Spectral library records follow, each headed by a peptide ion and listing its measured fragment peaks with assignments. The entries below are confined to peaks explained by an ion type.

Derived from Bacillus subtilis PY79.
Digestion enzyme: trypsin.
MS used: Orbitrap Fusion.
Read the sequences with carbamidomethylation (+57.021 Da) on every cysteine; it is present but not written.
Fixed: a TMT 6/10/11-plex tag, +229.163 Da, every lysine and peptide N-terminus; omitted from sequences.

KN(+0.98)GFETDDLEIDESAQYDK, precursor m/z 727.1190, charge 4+
[101.071, 0.01] Q immonium
[102.055, 0.03] E immonium
[136.076, 0.03] Y immonium
[201.124, 0.01] internal DL-CO
[217.082, 0.02] internal TD
[229.119, 0.02] internal DL
[230.171, 0.09] cleaved tag
[245.077, 0.03] internal DE
[314.099, 0.03] internal TDD-H2O
[332.110, 0.01] internal TDD
[376.276, 0.18] y1
[491.304, 0.16] y2
[654.367, 0.18] y3
[702.456, 0.33] b2
[764.413, 0.04] y4-H2O
[765.400, 0.06] y4-NH3
[782.424, 0.08] y4
[853.462, 0.03] y5
[906.551, 0.02] b4
[940.494, 0.02] y6
[1035.596, 0.07] b5
[1118.627, 0.01] b6-H2O
[1136.639, 0.02] b6
[1251.664, 0.16] b7
[1348.680, 0.05] b8-H2O
[1366.679, 1.00] b8
[1451.783, 0.03] a9
[1479.776, 0.30] b9
[1580.823, 0.08] a10
[1590.811, 0.03] b10-H2O
[1608.818, 0.63] b10
[1721.896, 0.05] b11
[1818.917, 0.02] b12-H2O
[1836.928, 0.12] b12
Reliability: very strong, 99%

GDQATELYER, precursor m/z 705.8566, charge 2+
[102.055, 0.05] E immonium
[112.087, 0.05] R-NH3 immonium
[136.076, 0.33] Y immonium
[158.092, 0.07] y1-NH3
[175.119, 0.40] y1
[230.171, 0.64] cleaved tag
[287.136, 0.05] y2-NH3
[304.163, 0.04] y2
[402.220, 0.17] b2
[450.201, 0.05] y3-NH3
[467.229, 0.04] y3
[530.279, 0.13] b3
[573.320, 0.04] a4
[580.311, 0.12] y4
[601.317, 0.13] b4
[702.365, 0.14] b5
[803.412, 0.10] a6
[831.407, 0.48] b6
[881.436, 0.05] y7
[916.496, 0.04] a7
[944.491, 0.15] b7
[991.490, 0.05] y8-H2O
[992.473, 0.06] y8-NH3
[1009.497, 0.27] y8
[1410.712, 1.00] precursor
Reliability: very strong, 99%